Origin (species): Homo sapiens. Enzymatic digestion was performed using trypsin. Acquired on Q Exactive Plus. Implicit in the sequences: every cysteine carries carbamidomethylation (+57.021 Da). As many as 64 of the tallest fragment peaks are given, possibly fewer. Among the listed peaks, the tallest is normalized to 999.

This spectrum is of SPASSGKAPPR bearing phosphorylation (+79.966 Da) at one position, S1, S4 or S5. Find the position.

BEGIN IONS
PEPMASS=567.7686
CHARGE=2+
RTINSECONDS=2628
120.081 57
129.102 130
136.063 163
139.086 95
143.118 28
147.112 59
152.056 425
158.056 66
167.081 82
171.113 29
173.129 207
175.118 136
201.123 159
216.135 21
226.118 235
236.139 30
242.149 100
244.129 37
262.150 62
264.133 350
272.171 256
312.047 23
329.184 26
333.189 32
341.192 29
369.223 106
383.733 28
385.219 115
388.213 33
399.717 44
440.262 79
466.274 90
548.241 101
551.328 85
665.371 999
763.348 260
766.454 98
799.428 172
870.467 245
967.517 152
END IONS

Ion evidence (y(8) at 799.428, y(9) at 870.467 and y(10) at 967.517) fits S1, not S4. Compatible with y(8) at 799.428, y(9) at 870.467 and y(10) at 967.517: S1. Not compatible: S5. Localized to S1: S(+79.97)PASSGKAPPR.

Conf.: almost certain
Ion assignments:
175.118	y(1) +R
272.171	y(2) +P
369.223	y(3) +P
440.262	y(4) +A
799.428	y(8)
870.467	y(9) +A
967.517	y(10) +P
551.328	y(5)-17
167.081	b(2)-98